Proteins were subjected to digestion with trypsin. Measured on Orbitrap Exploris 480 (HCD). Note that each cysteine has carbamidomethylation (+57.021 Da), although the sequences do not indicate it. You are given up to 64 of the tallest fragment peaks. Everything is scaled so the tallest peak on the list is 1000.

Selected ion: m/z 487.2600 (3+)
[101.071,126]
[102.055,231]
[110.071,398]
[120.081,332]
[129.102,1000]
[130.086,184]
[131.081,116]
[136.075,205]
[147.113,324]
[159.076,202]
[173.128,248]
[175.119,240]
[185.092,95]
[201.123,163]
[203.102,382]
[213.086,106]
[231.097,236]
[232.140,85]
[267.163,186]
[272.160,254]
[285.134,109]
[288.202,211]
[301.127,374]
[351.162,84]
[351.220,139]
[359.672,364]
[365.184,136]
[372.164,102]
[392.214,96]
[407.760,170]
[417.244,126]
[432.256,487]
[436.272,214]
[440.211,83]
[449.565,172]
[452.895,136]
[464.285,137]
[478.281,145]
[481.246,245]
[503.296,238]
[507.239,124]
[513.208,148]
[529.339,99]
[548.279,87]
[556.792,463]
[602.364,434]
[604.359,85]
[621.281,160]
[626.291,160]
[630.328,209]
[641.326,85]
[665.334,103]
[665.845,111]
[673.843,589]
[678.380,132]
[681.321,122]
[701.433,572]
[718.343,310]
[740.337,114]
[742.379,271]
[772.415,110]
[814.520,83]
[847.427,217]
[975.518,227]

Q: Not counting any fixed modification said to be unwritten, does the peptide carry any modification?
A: Nope.

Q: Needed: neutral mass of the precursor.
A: 1458.758 Da, from (m/z − 1.00728) × 3.

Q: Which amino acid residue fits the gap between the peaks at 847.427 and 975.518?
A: The two peaks differ by 128.091; this matches lysine (K), residue mass 128.095.

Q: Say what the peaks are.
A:
mz,ion
102.055,E immonium
110.071,H immonium
120.081,F immonium
173.128,a2
175.119,y1
201.123,b2
232.140,y2
272.160,internal ASI
372.164,internal SFH
432.256,y4
449.565,y12³⁺
503.296,y5
548.279,y10-NH3²⁺
556.792,y10²⁺
630.328,y11²⁺
665.334,y12-NH3²⁺
673.843,y12²⁺
847.427,y8
975.518,y9

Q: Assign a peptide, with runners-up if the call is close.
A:
1) ISFHKENTASIGR [almost certain, 99%]
Another precursor seems to contribute: YHPDLNPNDSSAK/3 at m/z 486.56, with y1 147.113, b2 301.127, y4 392.214, y5 507.239, b4 513.208, y6 621.281, b5 626.291, b6 740.337